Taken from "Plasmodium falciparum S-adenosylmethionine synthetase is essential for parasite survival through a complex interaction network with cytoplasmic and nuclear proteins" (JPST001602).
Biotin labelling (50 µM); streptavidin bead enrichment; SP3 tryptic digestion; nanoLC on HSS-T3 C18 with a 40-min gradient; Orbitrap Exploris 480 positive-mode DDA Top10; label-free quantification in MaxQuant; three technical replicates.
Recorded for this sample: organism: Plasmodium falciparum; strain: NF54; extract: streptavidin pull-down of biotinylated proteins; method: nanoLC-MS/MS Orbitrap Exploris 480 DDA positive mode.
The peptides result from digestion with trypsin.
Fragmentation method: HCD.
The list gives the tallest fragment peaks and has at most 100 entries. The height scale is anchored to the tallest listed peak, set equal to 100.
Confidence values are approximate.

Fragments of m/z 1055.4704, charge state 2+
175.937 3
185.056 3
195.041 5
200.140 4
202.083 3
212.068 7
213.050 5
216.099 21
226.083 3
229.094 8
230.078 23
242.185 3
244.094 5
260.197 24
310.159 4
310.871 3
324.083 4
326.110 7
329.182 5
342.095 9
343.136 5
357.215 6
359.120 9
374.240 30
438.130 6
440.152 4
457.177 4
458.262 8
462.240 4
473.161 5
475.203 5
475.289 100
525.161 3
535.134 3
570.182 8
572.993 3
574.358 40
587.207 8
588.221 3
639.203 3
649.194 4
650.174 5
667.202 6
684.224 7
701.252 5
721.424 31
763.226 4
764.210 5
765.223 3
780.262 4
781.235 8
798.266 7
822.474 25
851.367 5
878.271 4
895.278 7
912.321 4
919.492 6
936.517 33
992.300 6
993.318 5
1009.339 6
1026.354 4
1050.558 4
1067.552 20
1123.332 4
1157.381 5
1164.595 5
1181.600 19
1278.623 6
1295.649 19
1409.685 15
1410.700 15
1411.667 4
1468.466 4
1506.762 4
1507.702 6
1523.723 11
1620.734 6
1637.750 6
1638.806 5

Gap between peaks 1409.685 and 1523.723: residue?
The difference is 114.038, which corresponds to asparagine (N), residue mass 114.043.

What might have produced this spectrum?
* DNENNNNNNMNTFVTNIK - confident, 99%

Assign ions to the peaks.
| m/z | ion |
|---|---|
| 260.197 | y2+ |
| 374.240 | y3+ |
| 475.289 | y4+ |
| 574.358 | y5+ |
| 721.424 | y6+ |
| 822.474 | y7+ |
| 936.517 | y8+ |
| 1067.552 | y9+ |
| 1181.600 | y10+ |
| 1295.649 | y11+ |
| 1409.685 | y12+ |
| 1523.723 | y13+ |
| 230.078 | b2+ |
| 359.120 | b3+ |
| 473.161 | b4+ |
| 587.207 | b5+ |
| 701.252 | b6+ |
| 242.185 | y2-H2O+ |
| 357.215 | y3-NH3+ |
| 458.262 | y4-NH3+ |
| 919.492 | y8-NH3+ |
| 1278.623 | y11-NH3+ |
| 1620.734 | y14-NH3+ |
| 212.068 | b2-H2O+ |
| 213.050 | b2-NH3+ |
| 342.095 | b3-NH3+ |
| 570.182 | b5-NH3+ |
| 684.224 | b6-NH3+ |
| 798.266 | b7-NH3+ |
| 1026.354 | b9-NH3+ |
| 202.083 | a2+ |
| 216.099 | NT internal |
| 226.083 | NE-H2O internal |
| 229.094 | NN internal |
| 244.094 | NE internal |
| 329.182 | TNI internal |
| 343.136 | NNN internal |
| 457.177 | NNNN internal |
| 1410.700 | y12+ isotope |

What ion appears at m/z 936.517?
mz=936.517; ion=y8+; description=the last 8 residues (NTFVTNIK), charge 1+

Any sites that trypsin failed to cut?
None were missed.

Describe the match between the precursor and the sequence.
From the calculated m/z, 1055.4663, an error of +3.8 ppm follows.

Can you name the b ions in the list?
b2, b3, b4, b5 and b6.